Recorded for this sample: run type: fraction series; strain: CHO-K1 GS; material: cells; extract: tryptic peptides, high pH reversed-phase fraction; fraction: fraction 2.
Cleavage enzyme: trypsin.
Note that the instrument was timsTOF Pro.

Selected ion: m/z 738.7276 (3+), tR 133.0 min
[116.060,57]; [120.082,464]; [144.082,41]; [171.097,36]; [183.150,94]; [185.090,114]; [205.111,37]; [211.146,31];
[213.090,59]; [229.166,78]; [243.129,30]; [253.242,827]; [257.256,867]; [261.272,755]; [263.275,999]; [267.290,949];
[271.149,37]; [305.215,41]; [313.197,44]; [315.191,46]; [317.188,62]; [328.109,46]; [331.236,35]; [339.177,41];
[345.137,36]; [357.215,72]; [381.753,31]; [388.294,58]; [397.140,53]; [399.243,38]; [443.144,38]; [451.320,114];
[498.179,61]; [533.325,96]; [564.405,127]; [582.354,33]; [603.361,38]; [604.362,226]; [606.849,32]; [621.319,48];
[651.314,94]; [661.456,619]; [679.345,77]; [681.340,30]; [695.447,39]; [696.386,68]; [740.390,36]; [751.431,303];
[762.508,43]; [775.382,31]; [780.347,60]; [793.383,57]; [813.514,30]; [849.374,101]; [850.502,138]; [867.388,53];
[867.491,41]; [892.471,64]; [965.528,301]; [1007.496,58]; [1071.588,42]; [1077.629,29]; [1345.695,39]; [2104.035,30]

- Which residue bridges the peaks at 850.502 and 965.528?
  The match is aspartate (D): gap 115.026, residue mass 115.027.

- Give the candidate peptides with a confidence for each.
  [TMTpro]-DLAFVDPDDC[Carbamidomethyl]TPLK[TMTpro]
Posterior probability: 99%

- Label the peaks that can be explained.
  661.46 (y3+), 120.08 (imm. F), 751.43 (b4+), 965.53 (b6+), 604.36 (b3+), 850.50 (b5+), 564.41 (y2+), 451.32 (y1+), 533.33 (b2+), 762.51 (y4+), 305.22 (whole tag), 443.14 (internal DPDD), 331.24 (y3++), 381.75 (y4++)

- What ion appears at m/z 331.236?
  m/z: 331.236 | Ion: y3++ | Description: the last 3 residues (PLK), charge 2+

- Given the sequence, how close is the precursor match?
  Error +3.4 ppm vs. calculated m/z 738.7251.

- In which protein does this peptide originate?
  Metal transporter (Cnnm4, A0A9J7J5F8), residues 568 to 581 (shared; other genes: 4).

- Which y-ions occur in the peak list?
  y1, y2, y3 and y4.